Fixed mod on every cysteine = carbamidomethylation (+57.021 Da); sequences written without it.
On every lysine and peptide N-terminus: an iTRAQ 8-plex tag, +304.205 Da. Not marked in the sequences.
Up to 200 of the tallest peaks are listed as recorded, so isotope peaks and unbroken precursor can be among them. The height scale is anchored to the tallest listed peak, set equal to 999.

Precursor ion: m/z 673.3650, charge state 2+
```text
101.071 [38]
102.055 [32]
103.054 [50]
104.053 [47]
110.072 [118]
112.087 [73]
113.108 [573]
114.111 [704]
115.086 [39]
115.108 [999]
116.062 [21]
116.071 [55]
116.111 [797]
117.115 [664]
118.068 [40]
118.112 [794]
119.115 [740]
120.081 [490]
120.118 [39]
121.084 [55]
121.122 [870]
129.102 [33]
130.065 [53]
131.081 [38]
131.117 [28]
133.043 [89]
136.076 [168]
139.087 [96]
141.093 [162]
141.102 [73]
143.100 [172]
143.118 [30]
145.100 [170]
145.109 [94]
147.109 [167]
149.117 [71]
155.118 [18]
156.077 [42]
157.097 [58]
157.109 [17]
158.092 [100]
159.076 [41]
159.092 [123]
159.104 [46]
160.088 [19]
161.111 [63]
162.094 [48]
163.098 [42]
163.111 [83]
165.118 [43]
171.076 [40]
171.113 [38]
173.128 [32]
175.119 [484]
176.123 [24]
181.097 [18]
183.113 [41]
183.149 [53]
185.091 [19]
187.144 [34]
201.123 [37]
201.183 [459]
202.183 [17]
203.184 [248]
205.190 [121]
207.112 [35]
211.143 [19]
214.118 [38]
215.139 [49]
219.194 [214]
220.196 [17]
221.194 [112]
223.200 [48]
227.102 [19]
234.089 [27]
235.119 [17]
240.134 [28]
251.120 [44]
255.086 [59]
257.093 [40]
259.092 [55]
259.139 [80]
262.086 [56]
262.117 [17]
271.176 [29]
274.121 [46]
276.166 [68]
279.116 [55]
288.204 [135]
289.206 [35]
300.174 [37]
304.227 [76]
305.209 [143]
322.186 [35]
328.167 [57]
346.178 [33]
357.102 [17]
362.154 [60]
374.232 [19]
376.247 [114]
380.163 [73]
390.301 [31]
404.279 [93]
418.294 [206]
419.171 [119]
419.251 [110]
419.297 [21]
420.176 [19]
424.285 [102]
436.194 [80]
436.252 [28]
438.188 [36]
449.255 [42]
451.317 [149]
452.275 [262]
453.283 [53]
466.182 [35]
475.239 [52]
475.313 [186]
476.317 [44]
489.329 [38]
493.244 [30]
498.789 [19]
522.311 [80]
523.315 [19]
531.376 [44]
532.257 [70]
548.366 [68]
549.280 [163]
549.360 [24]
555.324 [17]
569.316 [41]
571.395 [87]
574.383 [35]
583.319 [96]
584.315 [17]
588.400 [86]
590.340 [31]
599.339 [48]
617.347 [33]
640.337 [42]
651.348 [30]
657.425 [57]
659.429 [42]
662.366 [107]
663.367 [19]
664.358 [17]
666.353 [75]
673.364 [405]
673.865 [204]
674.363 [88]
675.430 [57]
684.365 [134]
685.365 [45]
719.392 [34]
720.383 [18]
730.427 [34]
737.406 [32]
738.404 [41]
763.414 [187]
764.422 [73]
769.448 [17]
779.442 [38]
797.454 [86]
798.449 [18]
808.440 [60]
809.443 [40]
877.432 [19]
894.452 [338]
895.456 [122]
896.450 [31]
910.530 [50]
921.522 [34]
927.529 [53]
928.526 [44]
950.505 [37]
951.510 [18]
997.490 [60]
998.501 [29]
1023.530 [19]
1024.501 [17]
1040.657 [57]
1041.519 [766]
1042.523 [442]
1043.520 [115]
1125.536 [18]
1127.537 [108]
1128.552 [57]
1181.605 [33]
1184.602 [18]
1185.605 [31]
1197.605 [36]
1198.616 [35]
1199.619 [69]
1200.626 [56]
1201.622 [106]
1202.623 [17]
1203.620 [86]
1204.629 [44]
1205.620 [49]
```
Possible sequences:
* FMTILCTR 99%
Chemical formula: C52[13C]7H100N15[15N]O15S2 | Bonds covered: 7 of 7 | From protein: Annexin A6 (ANXA6, P08133) | Residues: 547-554 | Taxon: Homo sapiens | Measured neutral mass: 1344.715 Da
Peak labels:
m/z 175.119: y1
m/z 276.166: y2
m/z 436.194: y3
m/z 549.280: y4
m/z 662.366: y5
m/z 763.414: y6
m/z 894.452: y7
m/z 452.275: b1
m/z 583.319: b2
m/z 684.365: b3
m/z 797.454: b4
m/z 910.530: b5
m/z 157.109: y1-H2O
m/z 158.092: y1-NH3
m/z 259.139: y2-NH3
m/z 419.171: y3-NH3
m/z 532.257: y4-NH3
m/z 877.432: y7-NH3
m/z 666.353: b3-H2O
m/z 779.442: b4-H2O
m/z 424.285: a1
m/z 555.324: a2
m/z 664.358: precursor-H2O++
m/z 673.364: precursor++
m/z 328.167: int MTI-H2O
m/z 346.178: int MTI
m/z 104.053: imm(M)
m/z 112.087: imm(R-NH3)
m/z 133.043: imm(C(cam))
m/z 113.108: reporter ion
m/z 114.111: reporter ion
m/z 115.108: reporter ion
m/z 116.111: reporter ion
m/z 117.115: reporter ion
m/z 118.112: reporter ion
m/z 119.115: reporter ion
m/z 120.118: reporter ion
m/z 121.122: reporter ion
m/z 176.123: y1 M+1
m/z 420.176: y3-NH3 M+1
m/z 453.283: b1 M+1
m/z 663.367: y5 M+1
m/z 673.865: precursor++ M+1
m/z 674.363: precursor++ M+2
m/z 685.365: b3 M+1
m/z 764.422: y6 M+1
m/z 895.456: y7 M+1

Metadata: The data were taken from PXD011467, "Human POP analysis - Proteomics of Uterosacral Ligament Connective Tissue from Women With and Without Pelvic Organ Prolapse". The origin of the sample is Homo sapiens. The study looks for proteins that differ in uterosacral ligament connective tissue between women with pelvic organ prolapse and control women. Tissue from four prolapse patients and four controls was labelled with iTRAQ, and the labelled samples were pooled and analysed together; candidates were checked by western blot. The sample: material: uterosacral ligament connective tissue. Digestion protease: trypsin. MS used: Q Exactive.